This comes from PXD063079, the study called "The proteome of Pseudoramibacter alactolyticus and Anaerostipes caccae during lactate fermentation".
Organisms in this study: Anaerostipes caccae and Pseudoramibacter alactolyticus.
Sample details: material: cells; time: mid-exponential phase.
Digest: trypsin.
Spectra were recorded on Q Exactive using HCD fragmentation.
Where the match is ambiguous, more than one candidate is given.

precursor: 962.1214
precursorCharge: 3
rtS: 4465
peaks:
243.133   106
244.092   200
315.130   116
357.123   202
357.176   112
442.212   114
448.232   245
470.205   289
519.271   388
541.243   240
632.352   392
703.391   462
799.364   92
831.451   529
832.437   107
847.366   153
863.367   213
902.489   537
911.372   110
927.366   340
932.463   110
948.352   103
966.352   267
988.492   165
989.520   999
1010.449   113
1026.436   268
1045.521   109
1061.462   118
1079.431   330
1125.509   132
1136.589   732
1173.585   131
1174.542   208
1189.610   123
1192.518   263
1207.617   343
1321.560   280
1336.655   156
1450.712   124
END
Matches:
#1 TGLSMDDMDLIELNEAFSAQALAC[Carbamidomethyl]IR - 0.99
Elemental formula: C121H198N32O43S3; Calculated mass: 2883.3453 Da; From protein: Acetyl-CoA acetyltransferase (HMP0721_1667, E6MHW2); Protein's organism: Pseudoramibacter alactolyticus; Precursor neutral mass: 2883.342 Da; Residues whose order the peaks leave open: T1-D9, C24-R26
Matched peaks: y9 at 989.52, y10 at 1136.59, y8 at 902.49, y7 at 831.45, y6 at 703.39, y5 at 632.35, y4 at 519.27, y11 at 1207.62, b10 at 1079.43, b12 at 1321.56, b9 at 966.35, b11 at 1192.52, y3 at 448.23, NE internal at 244.09, y12 at 1336.66, y13 at 1450.71, y11-H2O at 1189.61, NEA internal at 315.13, ELN internal at 357.18, IE internal at 243.13, b9-H2O at 948.35